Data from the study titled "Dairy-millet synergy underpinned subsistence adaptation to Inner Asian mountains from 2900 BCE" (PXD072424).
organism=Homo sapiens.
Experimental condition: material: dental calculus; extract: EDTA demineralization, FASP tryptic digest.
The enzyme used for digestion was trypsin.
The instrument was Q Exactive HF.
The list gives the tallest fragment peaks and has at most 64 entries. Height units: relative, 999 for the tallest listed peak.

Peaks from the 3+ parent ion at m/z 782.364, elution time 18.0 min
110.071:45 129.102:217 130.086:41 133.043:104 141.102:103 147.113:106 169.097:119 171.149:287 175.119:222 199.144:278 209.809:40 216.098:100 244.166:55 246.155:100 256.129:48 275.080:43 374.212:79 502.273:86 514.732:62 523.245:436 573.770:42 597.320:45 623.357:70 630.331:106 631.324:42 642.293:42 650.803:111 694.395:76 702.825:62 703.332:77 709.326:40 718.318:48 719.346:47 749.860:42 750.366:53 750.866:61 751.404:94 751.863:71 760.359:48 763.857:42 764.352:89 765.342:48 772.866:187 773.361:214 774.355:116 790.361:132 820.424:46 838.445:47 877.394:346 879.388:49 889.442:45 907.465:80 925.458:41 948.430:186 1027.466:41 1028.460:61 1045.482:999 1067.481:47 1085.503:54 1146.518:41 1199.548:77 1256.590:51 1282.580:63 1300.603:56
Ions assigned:
- immonium H, 110.071
- immonium C(cam), 133.043
- internal PA-28, 141.102
- internal PA, 169.097
- a2, 171.149
- y1, 175.119
- b2, 199.144
- internal NT, 216.098
- y2, 246.155
- internal PAS, 256.129
- internal C(cam)N, 275.080
- y3, 374.212
- y4, 502.273
- y9-17^2, 514.732
- y9^2, 523.245
- y10^2, 573.770
- b6, 623.357
- y5, 630.331
- b13-17^2, 642.293
- b13^2, 650.803
- b7, 694.395
- b8, 751.404
- y6, 790.361
- b9-18, 820.424
- b9, 838.445
- y7, 877.394
- b10-18, 907.465
- y8, 948.430
- y9-18, 1027.466
- y9-17, 1028.460
- y9, 1045.482
- b11, 1085.503
- b12, 1199.548
- b13-18, 1282.580
- b13, 1300.603
Likeliest peptide: VVVSHTAGSSC(cam)NTPASC(cam)QQQAR - very strong
Mods: carbamidomethylation on C11 and carbamidomethylation on C17
Matched intensity: 70%
Backbone bonds with an ion: 16 of 21
Source protein: Peptidoglycan recognition protein 1 (PGLYRP1, O75594)
Residues: 57-78
Organism: Homo sapiens
Peptide ends: one end was not made by the enzyme
Residues the ladder does not order: V3-T6, S10-C11